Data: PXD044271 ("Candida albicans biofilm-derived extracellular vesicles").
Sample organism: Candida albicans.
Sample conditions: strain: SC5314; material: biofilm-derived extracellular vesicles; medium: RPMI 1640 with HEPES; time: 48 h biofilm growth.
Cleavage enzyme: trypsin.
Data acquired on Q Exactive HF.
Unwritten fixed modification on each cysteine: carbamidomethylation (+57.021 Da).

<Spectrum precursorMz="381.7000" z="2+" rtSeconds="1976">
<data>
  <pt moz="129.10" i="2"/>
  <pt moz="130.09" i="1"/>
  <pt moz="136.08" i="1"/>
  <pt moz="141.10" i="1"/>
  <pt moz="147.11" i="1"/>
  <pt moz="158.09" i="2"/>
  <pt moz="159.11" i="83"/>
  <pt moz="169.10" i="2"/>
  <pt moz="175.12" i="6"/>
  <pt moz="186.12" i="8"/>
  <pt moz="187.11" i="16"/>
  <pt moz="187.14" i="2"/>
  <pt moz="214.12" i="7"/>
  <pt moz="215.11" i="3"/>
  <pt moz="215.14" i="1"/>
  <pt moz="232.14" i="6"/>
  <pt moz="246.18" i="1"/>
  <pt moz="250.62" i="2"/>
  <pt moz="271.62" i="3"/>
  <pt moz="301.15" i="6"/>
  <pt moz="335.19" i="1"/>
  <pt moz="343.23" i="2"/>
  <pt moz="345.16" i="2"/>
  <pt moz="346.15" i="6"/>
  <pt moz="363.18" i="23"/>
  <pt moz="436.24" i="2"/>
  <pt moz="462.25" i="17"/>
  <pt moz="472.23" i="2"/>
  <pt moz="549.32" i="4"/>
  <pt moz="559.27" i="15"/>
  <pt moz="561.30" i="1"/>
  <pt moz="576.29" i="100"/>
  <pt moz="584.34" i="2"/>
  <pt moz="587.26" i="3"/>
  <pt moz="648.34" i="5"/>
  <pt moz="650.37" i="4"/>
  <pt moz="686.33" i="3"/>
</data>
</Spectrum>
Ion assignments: 158.09 = y1-NH3, 159.11 = a2, 169.10 = b2-H2O, 175.12 = y1, 186.12 = int VN-CO, 187.11 = b2, 214.12 = int VN, 215.11 = y2-NH3, 232.14 = y2, 301.15 = b3, 345.16 = int NVM, 346.15 = y3-NH3, 363.18 = y3, 462.25 = y4, 559.27 = y5-NH3, 576.29 = y5
Shortlist:
1. SVNVMGR (prob. 99%)
Elemental formula: C30H55N11O10S; Precursor mass error: +0.1 ppm; Cleavages seen: 5 of 6; From protein: Secreted aspartic protease 6 (SAP6, Q5AC08)